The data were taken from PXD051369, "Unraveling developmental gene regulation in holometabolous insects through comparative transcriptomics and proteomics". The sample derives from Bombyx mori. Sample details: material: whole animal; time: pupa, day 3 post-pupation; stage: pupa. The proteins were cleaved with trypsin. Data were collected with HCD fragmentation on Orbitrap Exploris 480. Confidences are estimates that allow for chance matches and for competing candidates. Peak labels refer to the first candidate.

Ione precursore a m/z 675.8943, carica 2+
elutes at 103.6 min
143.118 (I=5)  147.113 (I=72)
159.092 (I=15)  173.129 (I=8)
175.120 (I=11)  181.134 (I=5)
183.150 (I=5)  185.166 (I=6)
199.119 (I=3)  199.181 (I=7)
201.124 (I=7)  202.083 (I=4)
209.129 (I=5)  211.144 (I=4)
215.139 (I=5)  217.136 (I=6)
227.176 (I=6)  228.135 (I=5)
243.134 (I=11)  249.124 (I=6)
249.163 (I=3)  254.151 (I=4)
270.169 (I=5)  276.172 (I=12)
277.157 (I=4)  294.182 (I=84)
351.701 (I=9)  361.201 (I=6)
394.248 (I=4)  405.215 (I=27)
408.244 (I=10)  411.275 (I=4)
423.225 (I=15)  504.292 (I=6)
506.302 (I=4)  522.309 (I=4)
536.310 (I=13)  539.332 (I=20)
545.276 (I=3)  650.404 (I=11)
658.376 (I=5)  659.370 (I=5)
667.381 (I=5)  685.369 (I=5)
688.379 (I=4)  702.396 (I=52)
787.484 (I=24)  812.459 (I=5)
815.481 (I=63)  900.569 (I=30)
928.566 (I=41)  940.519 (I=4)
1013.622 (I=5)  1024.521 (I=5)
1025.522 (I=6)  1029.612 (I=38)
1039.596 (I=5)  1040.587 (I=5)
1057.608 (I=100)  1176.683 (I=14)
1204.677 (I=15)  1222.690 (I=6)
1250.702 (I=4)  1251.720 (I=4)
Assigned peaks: 147.113 y1 +K | 294.182 y2 +F | 423.225 y3 +E | 536.310 y4 +I | 812.459 y6 +YI | 940.519 y7 +Q | 1039.596 y8 +V | 199.119 b1 +[Acetyl]-R | 411.275 b3 +IV | 539.332 b4 +Q | 702.396 b5 +Y | 351.701 b5(2+) | 815.481 b6 +I | 408.244 b6(2+) | 928.566 b7 +I | 1057.608 b8 +E | 1204.677 b9 +F | 276.172 y2-18 | 277.157 y2-17 | 405.215 y3-18 | 394.248 b3-17 | 522.309 b4-17 | 685.369 b5-17 | 1040.587 b8-17 | 787.484 a6 | 900.569 a7 | 1029.612 a8 | 1176.683 a9 | 667.381 parent-17(2+) | 199.181 internal-II-28 | 215.139 internal-IE-28 | 227.176 internal-II | 228.135 internal-VQ | 243.134 internal-IE
Plausible peptides:
1. [Acetyl]-RIVQYIIEFK: fairly confident, 85%
Elemental formula: C65H103N15O16; Mass error: +2.5 ppm; Share of listed intensity explained: 81%; Cleavages seen: 9 of 9; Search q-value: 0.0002; Precursor neutral mass: 1349.774 Da; Residues whose order the peaks leave open: none